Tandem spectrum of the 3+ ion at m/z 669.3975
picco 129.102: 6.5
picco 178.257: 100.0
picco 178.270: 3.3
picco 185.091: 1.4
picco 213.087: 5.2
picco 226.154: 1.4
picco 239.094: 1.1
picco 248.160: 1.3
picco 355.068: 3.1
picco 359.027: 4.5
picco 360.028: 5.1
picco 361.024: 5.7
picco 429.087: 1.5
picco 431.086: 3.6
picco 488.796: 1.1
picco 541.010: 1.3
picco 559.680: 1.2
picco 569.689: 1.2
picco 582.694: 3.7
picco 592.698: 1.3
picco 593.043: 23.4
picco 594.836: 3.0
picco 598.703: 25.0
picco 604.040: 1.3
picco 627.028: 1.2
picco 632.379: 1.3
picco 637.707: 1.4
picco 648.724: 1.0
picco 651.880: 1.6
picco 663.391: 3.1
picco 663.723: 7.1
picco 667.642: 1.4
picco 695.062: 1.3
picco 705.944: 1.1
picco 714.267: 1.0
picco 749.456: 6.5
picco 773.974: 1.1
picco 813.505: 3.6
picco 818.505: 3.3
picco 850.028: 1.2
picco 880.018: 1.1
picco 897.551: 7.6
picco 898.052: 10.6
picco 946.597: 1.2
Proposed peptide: PDPAKSAPAPKKGSKKAVTK, very likely
Molecular formula: C89H156N26O26
Calculated mass: 2005.1684 Da
Error: +1.1 ppm
Explained intensity: 33%
Backbone bonds with an ion: 7 of 19
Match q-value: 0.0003
Assignments:
248.160  y2
818.505  y8
946.597  y9
705.944  y14++
749.456  y15++
813.505  y16++
897.551  y18++
598.703  y18+++
213.087  b2
594.836  b12++
880.018  b18++
129.102  y1-H2O
185.091  a2
663.391  p-H2O+++
663.723  p-NH3+++
898.052  y18++ iso1

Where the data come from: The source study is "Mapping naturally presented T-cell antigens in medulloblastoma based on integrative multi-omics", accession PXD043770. This one is from Homo sapiens. Recorded for this sample: material: brain tumor tissue; clinical group: medulloblastoma; extract: HLA class II immunoprecipitation (Tü39 and L243). These peptides were analyzed without prior protease digestion. Instrument: Orbitrap Fusion Lumos (fragmentation by HCD).